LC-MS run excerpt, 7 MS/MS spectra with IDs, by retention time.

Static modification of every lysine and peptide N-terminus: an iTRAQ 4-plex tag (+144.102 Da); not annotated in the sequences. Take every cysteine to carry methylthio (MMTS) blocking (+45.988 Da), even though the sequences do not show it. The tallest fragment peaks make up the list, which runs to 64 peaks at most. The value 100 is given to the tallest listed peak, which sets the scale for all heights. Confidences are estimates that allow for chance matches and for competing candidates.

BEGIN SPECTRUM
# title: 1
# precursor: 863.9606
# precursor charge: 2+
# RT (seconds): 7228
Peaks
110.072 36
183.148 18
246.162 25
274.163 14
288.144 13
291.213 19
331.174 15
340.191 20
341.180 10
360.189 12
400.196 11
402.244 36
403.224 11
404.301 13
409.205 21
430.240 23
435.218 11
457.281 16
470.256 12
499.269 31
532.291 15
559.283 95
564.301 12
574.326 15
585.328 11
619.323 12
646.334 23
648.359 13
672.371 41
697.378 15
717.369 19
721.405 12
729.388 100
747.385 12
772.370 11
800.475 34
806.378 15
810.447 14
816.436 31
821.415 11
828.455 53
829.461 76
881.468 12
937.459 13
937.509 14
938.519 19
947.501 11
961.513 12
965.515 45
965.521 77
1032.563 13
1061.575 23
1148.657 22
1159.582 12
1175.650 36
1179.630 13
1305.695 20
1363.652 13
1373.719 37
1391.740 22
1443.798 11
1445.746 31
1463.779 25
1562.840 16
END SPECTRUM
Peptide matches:
1. EGVEIGVHPIESAVF 0.99
Elemental formula: C76[13C]3H123N18[15N]O24; Monoisotopic mass: 1725.9059 Da; Stretches of unproven order: E1-G2, P9-I10, E11-F15
Annotated peaks: 110.07 imm H | 331.17 b2 | 402.24 a3 | 430.24 b3 | 559.28 b4 | 672.37 b5 | 729.39 b6 | 810.45 b7-H2O | 828.46 b7 | 947.50 b8-H2O | 965.52 b8 | 1175.65 b10 | 1373.72 b12-H2O

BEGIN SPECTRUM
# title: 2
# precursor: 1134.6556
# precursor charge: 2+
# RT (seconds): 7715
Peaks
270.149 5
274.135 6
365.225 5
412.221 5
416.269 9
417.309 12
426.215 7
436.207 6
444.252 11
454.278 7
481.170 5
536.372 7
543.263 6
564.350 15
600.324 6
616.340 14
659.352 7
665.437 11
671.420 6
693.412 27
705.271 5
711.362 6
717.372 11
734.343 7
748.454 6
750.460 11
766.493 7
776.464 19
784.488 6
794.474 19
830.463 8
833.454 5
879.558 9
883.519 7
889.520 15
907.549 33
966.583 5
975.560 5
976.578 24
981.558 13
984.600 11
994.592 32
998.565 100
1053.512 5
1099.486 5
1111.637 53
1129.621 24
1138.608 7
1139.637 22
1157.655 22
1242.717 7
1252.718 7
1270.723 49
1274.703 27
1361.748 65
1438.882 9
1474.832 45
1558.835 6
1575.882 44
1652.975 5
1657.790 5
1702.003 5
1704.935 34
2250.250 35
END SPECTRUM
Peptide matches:
1. KFETLSYLPALTAEQIR 0.99
Elemental formula: C99[13C]6H170N24[15N]2O29; Monoisotopic mass: 2267.2769 Da; Stretches of unproven order: P9-A10, A13-E14, Q15-R17
Annotated peaks: 416.27 y3 | 417.31 b1 | 536.37 a2 | 616.34 y5 | 693.41 b3 | 776.46 b11(2+) | 794.47 b4 | 830.46 y7 | 879.56 a5 | 907.55 b5 | 976.58 b6-H2O | 994.59 b6 | 998.57 y9 | 1111.64 y10 | 1139.64 b7-H2O | 1157.66 b7 | 1252.72 b8-H2O | 1270.72 b8 | 1274.70 y11 | 1361.75 y12 | 1474.83 y13 | 1558.84 y14-NH3 | 1575.88 y14 | 1652.98 b12 | 1704.94 y15

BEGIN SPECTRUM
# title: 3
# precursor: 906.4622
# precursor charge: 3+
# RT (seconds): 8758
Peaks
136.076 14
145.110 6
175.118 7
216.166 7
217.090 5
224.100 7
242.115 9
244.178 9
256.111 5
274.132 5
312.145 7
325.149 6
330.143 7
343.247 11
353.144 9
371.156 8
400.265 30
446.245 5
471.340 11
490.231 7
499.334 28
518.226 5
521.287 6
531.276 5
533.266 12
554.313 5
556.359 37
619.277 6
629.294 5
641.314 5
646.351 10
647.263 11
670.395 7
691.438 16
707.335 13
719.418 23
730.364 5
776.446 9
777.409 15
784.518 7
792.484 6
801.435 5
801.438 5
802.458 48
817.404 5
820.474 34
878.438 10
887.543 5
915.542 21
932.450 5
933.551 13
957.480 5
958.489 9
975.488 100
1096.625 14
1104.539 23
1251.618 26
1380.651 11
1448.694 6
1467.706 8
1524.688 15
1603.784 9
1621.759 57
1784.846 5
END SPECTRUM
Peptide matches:
1. VVGVGYTIYPGSEFEPTMLSEAAR 0.99
Elemental formula: C120[13C]3H189N28[15N]O38S; Monoisotopic mass: 2716.3540 Da; Stretches of unproven order: T17-M18, S20-A23
Annotated peaks: 136.08 imm Y | 145.11 whole tag | 175.12 y1 | 242.12 int PGS | 244.18 b1 | 343.25 b2 | 371.16 int PGSE | 400.27 b3 | 471.34 a4 | 499.33 b4 | 518.23 int PGSEF | 533.27 y5 | 556.36 b5 | 646.35 y6 | 719.42 b6 | 802.46 b7-H2O | 820.47 b7 | 878.44 y8 | 915.54 b8-H2O | 933.55 b8 | 957.48 y9-H2O | 975.49 y9 | 1096.63 b9 | 1104.54 y10 | 1251.62 y11 | 1380.65 y12 | 1467.71 y13 | 1524.69 y14 | 1621.76 y15 | 1784.85 y16

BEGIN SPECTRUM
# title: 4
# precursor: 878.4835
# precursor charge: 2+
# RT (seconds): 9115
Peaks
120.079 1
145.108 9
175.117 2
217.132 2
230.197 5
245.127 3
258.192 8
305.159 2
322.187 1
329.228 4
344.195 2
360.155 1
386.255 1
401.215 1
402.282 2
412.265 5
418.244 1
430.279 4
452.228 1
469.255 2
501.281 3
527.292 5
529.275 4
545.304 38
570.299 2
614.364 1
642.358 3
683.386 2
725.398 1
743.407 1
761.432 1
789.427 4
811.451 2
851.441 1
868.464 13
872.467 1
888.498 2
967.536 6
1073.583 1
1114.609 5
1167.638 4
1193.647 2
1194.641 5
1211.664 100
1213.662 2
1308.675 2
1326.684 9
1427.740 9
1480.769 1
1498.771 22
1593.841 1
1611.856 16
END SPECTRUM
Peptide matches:
1. IATDPFVGQLTFFR 0.99
Elemental formula: C81[13C]3H126N19[15N]O21; Monoisotopic mass: 1754.9477 Da; Stretches of unproven order: none
Annotated peaks: 120.08 imm F | 145.11 whole tag | 175.12 y1 | 217.13 int PF-CO | 230.20 a1 | 245.13 int PF | 258.19 b1 | 305.16 y2-NH3 | 322.19 y2 | 329.23 b2 | 344.20 int PFV | 360.16 int DPF | 402.28 a3 | 412.27 b3-H2O | 430.28 b3 | 452.23 y3-NH3 | 469.26 y3 | 527.29 b4-H2O | 529.28 int PFVGQ | 545.30 b4 | 570.30 y4 | 614.36 a5 | 642.36 b5 | 683.39 y5 | 761.43 a6 | 789.43 b6 | 811.45 y6 | 851.44 y7-NH3 | 868.46 y7 | 888.50 b7 | 967.54 y8 | 1073.58 b9 | 1114.61 y9 | 1193.65 y10-H2O | 1194.64 y10-NH3 | 1211.66 y10 | 1308.68 y11-H2O | 1326.68 y11 | 1427.74 y12 | 1480.77 y13-H2O | 1498.77 y13

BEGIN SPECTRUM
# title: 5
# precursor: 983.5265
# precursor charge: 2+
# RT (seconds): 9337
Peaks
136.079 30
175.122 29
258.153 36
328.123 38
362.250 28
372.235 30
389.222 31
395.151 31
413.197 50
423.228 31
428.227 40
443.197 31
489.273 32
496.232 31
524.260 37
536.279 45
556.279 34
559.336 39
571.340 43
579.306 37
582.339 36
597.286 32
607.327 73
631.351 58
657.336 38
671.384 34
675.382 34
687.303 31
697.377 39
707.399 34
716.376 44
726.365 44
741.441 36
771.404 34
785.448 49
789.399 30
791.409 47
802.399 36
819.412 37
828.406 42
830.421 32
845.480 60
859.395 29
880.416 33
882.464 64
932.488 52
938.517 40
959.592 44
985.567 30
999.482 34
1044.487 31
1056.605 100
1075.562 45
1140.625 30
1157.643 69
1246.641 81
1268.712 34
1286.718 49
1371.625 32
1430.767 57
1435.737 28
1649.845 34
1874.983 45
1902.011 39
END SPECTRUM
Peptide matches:
1. LYDAIAQDFPELVTAR 0.90
Elemental formula: C87[13C]3H140N21[15N]O27; Monoisotopic mass: 1965.0329 Da; Stretches of unproven order: L1-D3, A6-F9, P10-A15
Annotated peaks: 175.12 y1 | 536.28 b3 | 579.31 y10-H2O(2+) | 607.33 b4 | 671.38 y6-NH3 | 785.45 y7 | 1246.64 y11 | 1430.77 y13

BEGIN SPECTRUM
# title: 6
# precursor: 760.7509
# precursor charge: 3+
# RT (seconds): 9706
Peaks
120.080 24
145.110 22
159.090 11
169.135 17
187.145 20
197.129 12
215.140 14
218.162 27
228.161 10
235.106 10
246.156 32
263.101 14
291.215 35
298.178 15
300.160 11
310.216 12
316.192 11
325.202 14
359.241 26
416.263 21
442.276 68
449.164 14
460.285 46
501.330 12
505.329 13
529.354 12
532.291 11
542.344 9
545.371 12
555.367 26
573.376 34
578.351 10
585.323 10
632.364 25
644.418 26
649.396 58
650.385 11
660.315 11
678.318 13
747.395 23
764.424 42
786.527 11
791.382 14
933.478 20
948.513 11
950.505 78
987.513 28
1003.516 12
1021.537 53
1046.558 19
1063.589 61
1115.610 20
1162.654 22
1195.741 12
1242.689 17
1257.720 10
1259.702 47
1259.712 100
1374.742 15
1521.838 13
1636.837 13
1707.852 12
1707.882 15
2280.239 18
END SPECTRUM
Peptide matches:
1. TLTIADFDPVLWDAMRK 0.99
Elemental formula: C99[13C]6H166N24[15N]2O28S; Monoisotopic mass: 2279.2228 Da; Stretches of unproven order: D6-F7, M15-R16
Annotated peaks: 120.08 imm F | 145.11 whole tag | 159.09 imm W | 169.14 int PV-CO | 187.15 int LT-CO | 197.13 int PV | 215.14 int LT | 218.16 a1 | 246.16 b1 | 291.22 y1 | 310.22 int PVL | 325.20 y4(2+) | 359.24 b2 | 442.28 b3-H2O | 460.29 b3 | 532.29 y7(2+) | 555.37 b4-H2O | 573.38 b4 | 578.35 y3 | 632.36 y4-NH3 | 644.42 b5 | 649.40 y4 | 747.40 y5-NH3 | 764.42 y5 | 933.48 y6-NH3 | 950.51 y6 | 1003.52 b8-H2O | 1021.54 b8 | 1046.56 y7-NH3 | 1063.59 y7 | 1162.65 y8 | 1242.69 y9-NH3 | 1259.70 y9 | 1374.74 y10 | 1636.84 y12 | 1707.85 y13 | 2280.24 prec

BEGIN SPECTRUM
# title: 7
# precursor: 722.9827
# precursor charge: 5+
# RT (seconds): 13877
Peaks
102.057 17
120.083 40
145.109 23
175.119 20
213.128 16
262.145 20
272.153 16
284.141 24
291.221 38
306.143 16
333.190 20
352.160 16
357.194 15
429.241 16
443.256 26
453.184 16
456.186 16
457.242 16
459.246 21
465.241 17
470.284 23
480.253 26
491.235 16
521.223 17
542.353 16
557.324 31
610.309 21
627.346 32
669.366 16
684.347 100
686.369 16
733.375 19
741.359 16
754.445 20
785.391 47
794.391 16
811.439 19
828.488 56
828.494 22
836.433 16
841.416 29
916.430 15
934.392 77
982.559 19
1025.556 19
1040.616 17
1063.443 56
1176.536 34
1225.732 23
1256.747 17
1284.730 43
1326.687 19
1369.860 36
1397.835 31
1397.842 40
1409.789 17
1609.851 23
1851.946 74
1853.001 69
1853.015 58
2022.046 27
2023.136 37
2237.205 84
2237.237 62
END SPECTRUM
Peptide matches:
1. VLAERDPSKLPWGDLGVDVVLECTGFFASR 0.90
Elemental formula: C157[13C]6H256N40[15N]2O46S2; Monoisotopic mass: 3609.8567 Da; Stretches of unproven order: V1-K9, P11-D14, L15-G16, V17-D18, G25-F26, A28-S29
Annotated peaks: 120.08 imm F | 145.11 whole tag | 175.12 y1 | 306.14 int TGF | 333.19 y3 | 456.19 int PWGD | 480.25 y4 | 610.31 y5-NH3 | 684.35 y6 | 785.39 y7 | 811.44 b6-NH3 | 934.39 y8 | 1063.44 y9 | 1176.54 y10 | 1284.73 b9 | 1397.84 b10 | 1853.02 b14 | 2023.14 b16 | 2237.21 b18

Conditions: The biological source of the sample is Acidithiobacillus ferrooxidans ATCC 53993. Conditions of this sample: strain: ATCC 53993; material: cells; itraq mix: control (114), adapted to 100 mM CdSO4 (115), 60 min shock in 75 mM CdSO4 (116). Proteins were digested with trypsin. MS/MS acquired on TripleTOF 5600.